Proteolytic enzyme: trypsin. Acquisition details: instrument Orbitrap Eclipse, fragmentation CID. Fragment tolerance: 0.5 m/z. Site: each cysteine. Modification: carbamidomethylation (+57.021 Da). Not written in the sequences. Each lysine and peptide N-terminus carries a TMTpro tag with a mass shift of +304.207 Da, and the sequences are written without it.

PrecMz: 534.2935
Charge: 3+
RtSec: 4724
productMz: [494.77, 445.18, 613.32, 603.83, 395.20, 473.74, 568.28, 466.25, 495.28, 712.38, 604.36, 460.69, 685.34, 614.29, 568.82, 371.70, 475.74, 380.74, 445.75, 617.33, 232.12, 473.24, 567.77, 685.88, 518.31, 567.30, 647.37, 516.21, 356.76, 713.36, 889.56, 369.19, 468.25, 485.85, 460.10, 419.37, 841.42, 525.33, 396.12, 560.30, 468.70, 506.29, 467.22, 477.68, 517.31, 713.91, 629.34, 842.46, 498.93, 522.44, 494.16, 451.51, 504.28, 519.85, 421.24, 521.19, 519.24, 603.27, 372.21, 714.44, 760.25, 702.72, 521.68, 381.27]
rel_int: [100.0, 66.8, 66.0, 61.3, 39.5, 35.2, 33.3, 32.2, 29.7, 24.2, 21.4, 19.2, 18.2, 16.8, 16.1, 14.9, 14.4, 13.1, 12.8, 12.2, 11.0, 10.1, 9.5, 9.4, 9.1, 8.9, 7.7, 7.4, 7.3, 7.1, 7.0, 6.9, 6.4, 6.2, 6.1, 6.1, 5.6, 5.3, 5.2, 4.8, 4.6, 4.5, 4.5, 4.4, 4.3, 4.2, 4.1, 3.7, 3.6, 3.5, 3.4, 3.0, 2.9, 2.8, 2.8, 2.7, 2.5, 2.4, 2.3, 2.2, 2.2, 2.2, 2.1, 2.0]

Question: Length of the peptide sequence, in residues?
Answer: Peptide length = 12 residues.

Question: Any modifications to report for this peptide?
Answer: Modifications to report: none.

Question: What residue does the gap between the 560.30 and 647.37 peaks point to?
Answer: gap=87.07; residue=serine (S); residue mass=87.03

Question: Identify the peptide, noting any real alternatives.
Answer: SPASLEVFAYGR
Est. probability: 99%

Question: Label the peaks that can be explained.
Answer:
232.12: y2
356.76: y6 2+
380.74: b5 2+
395.20: y3
396.12: y3 13C
421.24: y7 2+
445.18: b6 2+
466.25: y4
467.22: y4 13C
494.77: b7 2+
560.30: b3
568.28: b8 2+
603.83: b9 2+
613.32: y5
614.29: y5 13C
629.34: b4-H2O
647.37: b4
685.34: b10 2+
712.38: y6
713.36: y6 13C
713.91: b11 2+
841.42: y7
842.46: y7 13C
889.56: b6

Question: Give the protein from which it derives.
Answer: Putative cytochrome P450 hydroxylase (KY5_2597, A0A291Q7Z9), residues 207 to 218.